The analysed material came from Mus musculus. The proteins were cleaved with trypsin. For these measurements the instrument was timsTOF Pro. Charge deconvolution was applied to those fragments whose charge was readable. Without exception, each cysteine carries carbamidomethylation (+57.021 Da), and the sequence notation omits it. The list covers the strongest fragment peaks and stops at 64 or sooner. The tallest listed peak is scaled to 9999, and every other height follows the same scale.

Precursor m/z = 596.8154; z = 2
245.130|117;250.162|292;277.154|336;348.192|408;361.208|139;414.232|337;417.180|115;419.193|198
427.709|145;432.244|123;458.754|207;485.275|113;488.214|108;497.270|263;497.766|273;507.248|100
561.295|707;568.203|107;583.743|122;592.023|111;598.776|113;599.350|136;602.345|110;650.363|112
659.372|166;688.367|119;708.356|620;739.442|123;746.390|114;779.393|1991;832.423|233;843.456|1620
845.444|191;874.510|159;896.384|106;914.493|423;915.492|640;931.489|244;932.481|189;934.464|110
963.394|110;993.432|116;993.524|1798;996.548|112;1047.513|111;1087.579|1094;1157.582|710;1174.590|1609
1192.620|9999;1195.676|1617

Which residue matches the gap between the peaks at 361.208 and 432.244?
A residue mass of 71.037, that of alanine (A), matches the observed gap of 71.036.

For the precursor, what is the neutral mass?
1191.616 Da = 2 × (m/z − 1.00728).

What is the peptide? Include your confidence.
AQK(hib)AFEAVDK
Confidence: fairly high

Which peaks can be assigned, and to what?
1192.620 = precursor, 779.393 = y7, 993.524 = y8, 561.295 = y5, 708.356 = y6, 414.232 = b3, 497.270 = y8^2+, 931.489 = b8, 832.423 = b7, 419.193 = internal-AFEA, 361.208 = y3, 432.244 = y4, 485.275 = b4

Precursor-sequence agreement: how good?
Error in ppm: +2.3 (calculated m/z 596.8141).

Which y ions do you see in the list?
y3, y4, y5, y6, y7 and y8.

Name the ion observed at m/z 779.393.
m/z 779.393 corresponds to y7, i.e. the last 7 residues (AFEAVDK), charge 1+.

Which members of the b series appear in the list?
b3, b4, b7 and b8.